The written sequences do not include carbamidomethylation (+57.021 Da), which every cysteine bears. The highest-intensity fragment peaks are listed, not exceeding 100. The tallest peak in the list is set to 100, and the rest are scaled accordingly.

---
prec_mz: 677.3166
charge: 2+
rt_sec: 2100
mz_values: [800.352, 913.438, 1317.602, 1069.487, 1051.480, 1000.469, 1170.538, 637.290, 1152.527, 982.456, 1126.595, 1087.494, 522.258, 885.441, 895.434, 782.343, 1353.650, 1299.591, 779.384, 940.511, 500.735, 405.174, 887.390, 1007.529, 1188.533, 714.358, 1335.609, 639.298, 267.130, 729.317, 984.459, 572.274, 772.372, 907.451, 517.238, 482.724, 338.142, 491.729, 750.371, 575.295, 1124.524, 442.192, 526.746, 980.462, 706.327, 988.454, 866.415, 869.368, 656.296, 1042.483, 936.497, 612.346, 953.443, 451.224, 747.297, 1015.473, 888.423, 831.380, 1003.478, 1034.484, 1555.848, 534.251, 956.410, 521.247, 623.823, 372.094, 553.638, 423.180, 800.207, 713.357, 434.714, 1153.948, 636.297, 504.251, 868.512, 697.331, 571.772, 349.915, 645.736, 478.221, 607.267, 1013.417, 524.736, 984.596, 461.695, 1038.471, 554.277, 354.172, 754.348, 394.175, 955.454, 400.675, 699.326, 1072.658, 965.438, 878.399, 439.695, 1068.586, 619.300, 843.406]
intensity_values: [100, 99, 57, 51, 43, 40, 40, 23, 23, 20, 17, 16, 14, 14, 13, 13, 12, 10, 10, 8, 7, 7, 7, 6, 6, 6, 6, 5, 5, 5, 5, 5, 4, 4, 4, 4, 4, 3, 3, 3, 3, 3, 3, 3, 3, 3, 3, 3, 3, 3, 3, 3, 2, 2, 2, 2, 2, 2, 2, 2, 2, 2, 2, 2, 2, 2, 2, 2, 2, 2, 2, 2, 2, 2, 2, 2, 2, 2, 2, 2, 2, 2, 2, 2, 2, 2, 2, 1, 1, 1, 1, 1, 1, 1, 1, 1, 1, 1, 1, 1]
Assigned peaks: 267.130 y2 +TF, 354.172 y3 +S, 554.277 y5 +LS, 338.142 b3 +EAH, 451.224 b4 +L, 522.258 b5 +A, 637.290 b6 +D, 800.352 b7 +Y, 400.675 b7^2+, 913.438 b8 +L, 1000.469 b9 +S, 500.735 b9^2+, 1087.494 b10 +S, 1188.533 b11 +T, 423.180 y4-H2O, 699.326 y6-H2O, 504.251 b5-H2O, 782.343 b7-H2O, 895.434 b8-H2O, 982.456 b9-H2O, 491.729 b9-H2O^2+, 1069.487 b10-H2O, 1170.538 b11-H2O, 885.441 a8
Candidates:
1) EAHLADYLSSTF (99%)
Chemical formula: C61H88N14O21
Calculated mass: 1352.6248 Da
Cleavages seen: 9 of 11
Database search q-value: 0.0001
Source protein: 60S ribosomal protein L6 (PDIGIT_LOCUS1943, A0A9W4U5S3)
Residues: 176-187
Species: Periconia digitata
Precursor neutral mass: 1352.619 Da

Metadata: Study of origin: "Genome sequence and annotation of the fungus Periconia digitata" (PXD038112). This sample is of Periconia digitata origin. Sample conditions: strain: Y3 (CNCM I-4278); material: mycelium. Peptides were generated by digestion with trypsin. Spectra were acquired on timsTOF Pro.